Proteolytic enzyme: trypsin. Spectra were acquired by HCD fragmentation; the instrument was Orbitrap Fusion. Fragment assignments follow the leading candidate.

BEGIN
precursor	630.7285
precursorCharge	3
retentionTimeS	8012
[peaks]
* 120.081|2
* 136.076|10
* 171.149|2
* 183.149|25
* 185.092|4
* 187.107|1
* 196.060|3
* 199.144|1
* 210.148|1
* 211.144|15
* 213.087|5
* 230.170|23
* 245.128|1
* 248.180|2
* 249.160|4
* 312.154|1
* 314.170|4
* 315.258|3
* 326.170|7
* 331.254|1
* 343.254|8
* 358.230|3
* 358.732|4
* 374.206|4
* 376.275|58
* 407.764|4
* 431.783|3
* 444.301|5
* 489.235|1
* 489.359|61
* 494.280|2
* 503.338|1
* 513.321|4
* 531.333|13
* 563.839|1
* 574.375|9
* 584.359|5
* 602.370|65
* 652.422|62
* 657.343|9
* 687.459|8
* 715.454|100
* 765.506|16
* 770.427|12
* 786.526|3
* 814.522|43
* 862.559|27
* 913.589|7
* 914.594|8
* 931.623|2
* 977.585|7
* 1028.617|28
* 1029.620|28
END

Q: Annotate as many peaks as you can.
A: imm. Y (136.076); internal-VV-CO (171.149); internal-PL-CO (183.149); internal-DP-CO (185.092); internal-VV (199.144); internal-PL (211.144); internal-DP (213.087); tag ion (230.170); internal-VDP (312.154); internal-VVD (314.170); a1 (315.258); internal-DPL (326.170); b1 (343.254); internal-PLY (374.206); y1 (376.275); y5^2+ (431.783); b2 (444.301); internal-DPLY (489.235); y2 (489.359); a3 (503.338); b3-H2O (513.321); b3 (531.333); a4 (574.375); b4-H2O (584.359); b4 (602.370); y3 (652.422); a5 (687.459); b5 (715.454); y4 (765.506); a6 (786.526); b6 (814.522); y5 (862.559); b7 (913.589); b7 M+1 (914.594); y6 (977.585); b8 (1028.617); b8 M+1 (1029.620)

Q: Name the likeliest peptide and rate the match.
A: {"(tmt)-LTSALVVDPLYLK(tmt)": "high, 99%"}